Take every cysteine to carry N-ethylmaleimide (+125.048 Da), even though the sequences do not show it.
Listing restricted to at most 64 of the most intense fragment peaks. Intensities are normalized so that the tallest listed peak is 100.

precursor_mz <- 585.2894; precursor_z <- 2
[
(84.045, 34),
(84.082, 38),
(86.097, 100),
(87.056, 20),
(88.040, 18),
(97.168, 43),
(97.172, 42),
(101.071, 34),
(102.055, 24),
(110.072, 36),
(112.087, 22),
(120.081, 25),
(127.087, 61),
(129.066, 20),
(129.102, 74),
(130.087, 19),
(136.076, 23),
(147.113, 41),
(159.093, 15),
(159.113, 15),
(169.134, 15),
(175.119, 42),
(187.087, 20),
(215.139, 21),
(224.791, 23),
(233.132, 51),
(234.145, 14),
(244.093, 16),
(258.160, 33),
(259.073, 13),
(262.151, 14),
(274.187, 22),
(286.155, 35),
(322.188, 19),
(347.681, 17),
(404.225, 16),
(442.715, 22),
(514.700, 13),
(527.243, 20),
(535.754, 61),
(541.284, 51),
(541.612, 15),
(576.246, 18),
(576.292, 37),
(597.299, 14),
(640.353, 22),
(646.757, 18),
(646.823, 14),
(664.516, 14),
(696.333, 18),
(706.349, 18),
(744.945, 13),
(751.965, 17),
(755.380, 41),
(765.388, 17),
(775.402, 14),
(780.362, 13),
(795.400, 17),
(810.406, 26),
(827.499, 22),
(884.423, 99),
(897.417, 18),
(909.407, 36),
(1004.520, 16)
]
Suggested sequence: VWEDVHAASR (0.99)
Monoisotopic mass: 1168.5625 Da; Error: +1.5 ppm; Intensity explained: 34%; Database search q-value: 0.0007; From protein: Histone-lysine N-methyltransferase eggless (egg, Q32KD2); Location: 602-611; Order taken from the database: none
Peak labels:
- y1, 175.119
- y2, 262.151
- y4, 404.225
- y5, 541.284
- y6, 640.353
- y7, 755.380
- y8, 884.423
- y8++, 442.715
- y9++, 535.754
- b2, 286.155
- y9-NH3++, 527.243
- a2, 258.160
- immonium E-H2O, 84.045
- immonium D, 88.040
- immonium E, 102.055
- immonium H, 110.072
- immonium R-NH3, 112.087
- immonium W, 159.093

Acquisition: Organism: Drosophila melanogaster. Recorded for this sample: strain: S2R+; material: cells; genotype: control knockdown (lacZ dsRNA). Peptides were generated by digestion with trypsin. The instrument in this experiment was Q Exactive Plus; ions were fragmented by HCD.